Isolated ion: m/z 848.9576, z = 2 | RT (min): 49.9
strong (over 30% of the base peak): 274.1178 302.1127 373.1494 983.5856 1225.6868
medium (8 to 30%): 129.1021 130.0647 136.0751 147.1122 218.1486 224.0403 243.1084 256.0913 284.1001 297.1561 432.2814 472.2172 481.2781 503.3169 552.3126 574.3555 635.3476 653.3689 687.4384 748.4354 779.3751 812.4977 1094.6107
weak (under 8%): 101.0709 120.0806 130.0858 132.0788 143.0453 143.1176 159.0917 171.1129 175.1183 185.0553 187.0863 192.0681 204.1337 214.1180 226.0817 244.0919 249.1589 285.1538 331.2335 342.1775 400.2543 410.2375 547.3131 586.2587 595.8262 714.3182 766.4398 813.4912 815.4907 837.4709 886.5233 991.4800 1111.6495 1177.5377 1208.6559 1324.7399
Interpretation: DWAVNQPAQLAATLAK - 99%
Modified residues: none
Monoisotopic mass: 1695.8944 Da
Order not fixed by the main ion series: D1-W2
Explained peaks: Q immonium 101.0709 | y1-18 129.1021 | y1-17 130.0858 | internal AV-28 143.1176 | y1 147.1122 | W immonium 159.0917 | internal AV 171.1129 | internal VN 214.1180 | y2 218.1486 | internal NQ 243.1084 | a2 274.1178 | b2-18 284.1001 | internal AVN 285.1538 | internal QPA 297.1561 | b2 302.1127 | y3 331.2335 | internal VNQ 342.1775 | b3 373.1494 | internal PAQL 410.2375 | y4 432.2814 | b4 472.2172 | internal PAQLA 481.2781 | y5 503.3169 | internal PAQLAA 552.3126 | y6 574.3555 | b5 586.2587 | y7 687.4384 | b6 714.3182 | y8 815.4907 | y9 886.5233 | y10 983.5856 | y11-17 1094.6107 | y11 1111.6495 | y12-17 1208.6559 | y12 1225.6868

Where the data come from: The protease used was trypsin. The mass spectrometer used for acquisition was Q Exactive HF.